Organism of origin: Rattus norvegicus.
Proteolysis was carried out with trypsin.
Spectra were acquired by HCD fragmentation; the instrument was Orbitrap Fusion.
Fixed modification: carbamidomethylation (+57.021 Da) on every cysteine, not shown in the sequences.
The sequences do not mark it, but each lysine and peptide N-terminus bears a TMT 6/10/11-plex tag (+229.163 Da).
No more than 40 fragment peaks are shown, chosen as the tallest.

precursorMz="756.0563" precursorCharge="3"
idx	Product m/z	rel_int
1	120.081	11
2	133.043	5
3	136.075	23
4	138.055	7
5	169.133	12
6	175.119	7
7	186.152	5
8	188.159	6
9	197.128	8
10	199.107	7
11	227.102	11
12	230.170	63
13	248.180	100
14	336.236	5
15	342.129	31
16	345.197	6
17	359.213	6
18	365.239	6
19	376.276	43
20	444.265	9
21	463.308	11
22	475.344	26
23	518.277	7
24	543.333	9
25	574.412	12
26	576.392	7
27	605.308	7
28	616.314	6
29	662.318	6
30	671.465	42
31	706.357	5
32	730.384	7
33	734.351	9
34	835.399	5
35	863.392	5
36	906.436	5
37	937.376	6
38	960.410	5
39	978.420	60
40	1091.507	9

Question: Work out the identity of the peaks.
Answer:
y1: 376.28
y2: 475.34
y3: 574.41
y4: 671.47
y4++: 336.24
b3: 518.28
b4: 605.31
b5: 734.35
b6: 863.39
b7: 978.42
b8: 1091.51
b7-H2O: 960.41
a5: 706.36
a6: 835.40
internal PV-CO: 169.13
internal PV: 197.13
internal PE-CO: 199.11
internal PE: 227.10
internal PED: 342.13
Imm-Y: 136.08
intact tag: 230.17

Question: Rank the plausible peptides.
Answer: SSNSEEDLPEDYPVVK [99%]

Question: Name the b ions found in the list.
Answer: b3, b4, b5, b6, b7 and b8.